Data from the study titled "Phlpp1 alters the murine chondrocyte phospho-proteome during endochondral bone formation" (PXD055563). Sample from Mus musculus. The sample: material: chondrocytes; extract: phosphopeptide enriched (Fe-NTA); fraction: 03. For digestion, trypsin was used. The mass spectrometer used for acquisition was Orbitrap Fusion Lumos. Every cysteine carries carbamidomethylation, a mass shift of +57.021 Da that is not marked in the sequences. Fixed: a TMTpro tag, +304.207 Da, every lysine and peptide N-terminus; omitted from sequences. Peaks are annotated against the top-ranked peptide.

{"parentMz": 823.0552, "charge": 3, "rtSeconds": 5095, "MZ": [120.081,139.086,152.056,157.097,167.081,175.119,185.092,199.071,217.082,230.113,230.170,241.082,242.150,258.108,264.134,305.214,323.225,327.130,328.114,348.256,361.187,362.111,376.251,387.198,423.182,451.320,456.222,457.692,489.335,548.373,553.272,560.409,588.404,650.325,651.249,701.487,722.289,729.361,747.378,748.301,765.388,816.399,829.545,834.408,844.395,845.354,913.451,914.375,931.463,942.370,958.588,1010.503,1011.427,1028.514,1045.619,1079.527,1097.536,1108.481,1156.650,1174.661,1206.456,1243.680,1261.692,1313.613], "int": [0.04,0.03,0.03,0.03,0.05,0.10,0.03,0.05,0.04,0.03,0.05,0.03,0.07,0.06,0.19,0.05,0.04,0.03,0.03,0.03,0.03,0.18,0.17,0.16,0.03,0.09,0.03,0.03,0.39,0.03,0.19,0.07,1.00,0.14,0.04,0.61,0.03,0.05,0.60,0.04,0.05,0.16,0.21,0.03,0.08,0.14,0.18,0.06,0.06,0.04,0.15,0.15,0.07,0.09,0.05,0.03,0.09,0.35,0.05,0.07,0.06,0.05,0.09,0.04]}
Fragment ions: internal SP-CO (157.097), internal SP-H2O (167.081), y1 (175.119), internal SP (185.092), internal ES-H2O (199.071), internal ES (217.082), internal QE-CO (230.113), internal IQ (242.150), internal QE (258.108), cleaved tag (305.214), a1 (348.256), internal PPS[+79.9663] (362.111), b1 (376.251), y3 (387.198), y7^2 (423.182), y4-H3PO4 (456.222), y8-H3PO4^2 (457.692), b2 (489.335), y5-H3PO4 (553.272), a3 (560.409), b3 (588.404), y6-H3PO4 (650.325), y5 (651.249), b4 (701.487), y7-H3PO4 (747.378), y6 (748.301), b5 (829.545), y7 (845.354), y8-H3PO4 (914.375), b6 (958.588), y9-H3PO4 (1011.427), b7 (1045.619), y10-H3PO4 (1108.481), b8-H2O (1156.650), b8 (1174.661), y10 (1206.456), b9-H2O (1243.680), b9 (1261.692)
Likeliest peptide: ALVIQESESPPS[+79.9663]PPPS[+79.9663]PDR, high
Mods: phosphorylation on S12 and phosphorylation on S16; Formula: C95[13C]7H166N24[15N]2O40P2; Intensity explained: 77%; Bond coverage: 14 of 18; From protein: Euchromatic histone lysine N-methyltransferase 2 (Ehmt2, A2CG77); Species: Mus musculus